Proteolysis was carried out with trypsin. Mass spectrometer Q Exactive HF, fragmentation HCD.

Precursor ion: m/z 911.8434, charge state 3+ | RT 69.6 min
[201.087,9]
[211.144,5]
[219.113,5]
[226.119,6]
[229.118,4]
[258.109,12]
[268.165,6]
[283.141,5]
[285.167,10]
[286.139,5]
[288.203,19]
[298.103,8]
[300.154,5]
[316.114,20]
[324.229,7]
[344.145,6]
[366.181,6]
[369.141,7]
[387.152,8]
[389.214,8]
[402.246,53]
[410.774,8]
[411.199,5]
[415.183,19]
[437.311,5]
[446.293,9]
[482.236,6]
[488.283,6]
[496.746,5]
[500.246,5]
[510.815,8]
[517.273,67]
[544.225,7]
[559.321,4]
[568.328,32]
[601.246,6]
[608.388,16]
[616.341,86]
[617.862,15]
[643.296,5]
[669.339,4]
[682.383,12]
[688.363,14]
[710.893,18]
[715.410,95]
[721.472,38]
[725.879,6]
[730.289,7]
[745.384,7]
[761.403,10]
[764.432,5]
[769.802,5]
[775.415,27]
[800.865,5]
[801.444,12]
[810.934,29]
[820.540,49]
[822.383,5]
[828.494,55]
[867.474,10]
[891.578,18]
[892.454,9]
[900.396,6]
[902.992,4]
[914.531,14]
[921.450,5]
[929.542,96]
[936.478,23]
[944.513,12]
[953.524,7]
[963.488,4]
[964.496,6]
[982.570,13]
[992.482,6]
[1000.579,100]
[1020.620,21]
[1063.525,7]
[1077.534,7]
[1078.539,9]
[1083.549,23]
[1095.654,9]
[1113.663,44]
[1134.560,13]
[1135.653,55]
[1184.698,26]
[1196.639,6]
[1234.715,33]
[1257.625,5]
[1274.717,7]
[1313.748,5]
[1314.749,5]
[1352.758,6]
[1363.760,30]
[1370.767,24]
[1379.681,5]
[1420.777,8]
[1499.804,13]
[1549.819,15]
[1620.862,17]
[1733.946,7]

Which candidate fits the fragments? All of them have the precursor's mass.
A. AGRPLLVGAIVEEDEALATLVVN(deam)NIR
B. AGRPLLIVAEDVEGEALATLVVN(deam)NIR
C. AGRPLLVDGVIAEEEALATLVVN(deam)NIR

Answer: B
b and y ions matched to peaks: 23 for A, 38 for B and 23 for C.

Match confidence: 90%
Could also be: AGRPLLIVAEDVEGEALATLVVNN(deam)IR (prob. 5%)
Fragment annotation (first sequence): 1000.579 -> y9, 929.542 -> y8, 715.410 -> y6, 616.341 -> y5, 517.273 -> y4, 828.494 -> y7, 1135.653 -> b11, 402.246 -> y3, 820.540 -> b8, 1113.663 -> y10, 721.472 -> b7, 1234.715 -> b12, 568.328 -> b11^2+, 1363.760 -> b13, 810.934 -> b16^2+, 775.415 -> b15^2+, 1184.698 -> y11, 1370.767 -> y13, 1020.620 -> b10, 316.114 -> AED internal, 415.183 -> VAED internal, 288.203 -> y2, 891.578 -> b9, 710.893 -> b14^2+, 1620.862 -> b16, 608.388 -> b6, 617.862 -> b12^2+, 1549.819 -> b15, 982.570 -> y9-18, 1499.804 -> y14, 682.383 -> b13^2+, 258.109 -> GEA internal, 944.513 -> b19-18^2+, 867.474 -> b17^2+, 285.167 -> b3, 201.087 -> AE internal, 446.293 -> b9^2+, 1095.654 -> y10-18, 510.815 -> b10^2+, 410.774 -> b8^2+, 1420.777 -> b14, 298.103 -> AED-18 internal, 387.152 -> EGEA internal, 1733.946 -> b17, 324.229 -> PLL internal, 953.524 -> b19^2+, 344.145 -> EDV internal, 1352.758 -> y13-18, 500.246 -> y4-17, 286.139 -> VEG internal, 1314.749 -> y12 isotope, 1313.748 -> y12, 211.144 -> PL internal, 437.311 -> PLLI internal, 300.154 -> VAE internal, 902.992 -> b18^2+, 559.321 -> b11-18^2+, 229.118 -> VE internal